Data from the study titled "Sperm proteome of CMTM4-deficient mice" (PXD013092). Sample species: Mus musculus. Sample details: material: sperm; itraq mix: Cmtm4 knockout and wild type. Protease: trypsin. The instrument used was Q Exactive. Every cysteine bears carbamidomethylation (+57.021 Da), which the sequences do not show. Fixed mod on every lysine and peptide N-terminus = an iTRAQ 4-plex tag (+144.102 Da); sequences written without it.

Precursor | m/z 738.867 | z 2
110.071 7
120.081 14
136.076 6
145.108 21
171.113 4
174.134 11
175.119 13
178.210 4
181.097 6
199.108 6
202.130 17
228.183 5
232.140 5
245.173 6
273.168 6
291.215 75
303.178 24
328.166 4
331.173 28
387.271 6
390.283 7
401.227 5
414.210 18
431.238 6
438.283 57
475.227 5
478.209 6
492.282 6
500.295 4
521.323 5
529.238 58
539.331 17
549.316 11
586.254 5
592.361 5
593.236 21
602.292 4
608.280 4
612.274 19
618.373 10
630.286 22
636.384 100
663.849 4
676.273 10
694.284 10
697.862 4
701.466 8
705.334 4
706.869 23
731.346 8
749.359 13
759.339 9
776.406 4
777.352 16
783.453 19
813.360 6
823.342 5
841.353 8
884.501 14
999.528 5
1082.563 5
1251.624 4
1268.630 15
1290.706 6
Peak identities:
y1 +K: 291.215
y2 +F: 438.283
y3 +T: 539.331
y4 +P: 636.384
y5 +F: 783.453
y6 +T: 884.501
y7 +D: 999.528
b1 +G: 202.130
b2 +E: 331.173
b3 +M[+15.9949]: 478.209
b4 +D: 593.236
b5 +T: 694.284
b6 +F: 841.353
y3-H2O: 521.323
y4-H2O: 618.373
y8-CH4SO: 1082.563
b3-CH4SO: 414.210
b4-CH4SO: 529.238
b5-CH4SO: 630.286
b5-H2O: 676.273
b6-CH4SO: 777.352
b6-H2O: 823.342
a1: 174.134
a2: 303.178
a6: 813.360
prec-CH4SO²⁺: 706.869
internal PT-CO: 171.113
internal PT-H2O: 181.097
internal PT: 199.108
imm F: 120.081
tag ion: 145.108
Shortlist:
#1 GEM[+15.9949]DTFPTFK (confidence 99%)
PTMs: oxidation on M3; Calculated mass: 1475.7210 Da; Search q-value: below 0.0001; Protein match: ATP synthase peripheral stalk subunit F6, mitochondrial (Atp5pf, P97450); Taxon: Mus musculus; Residues the ladder does not order: none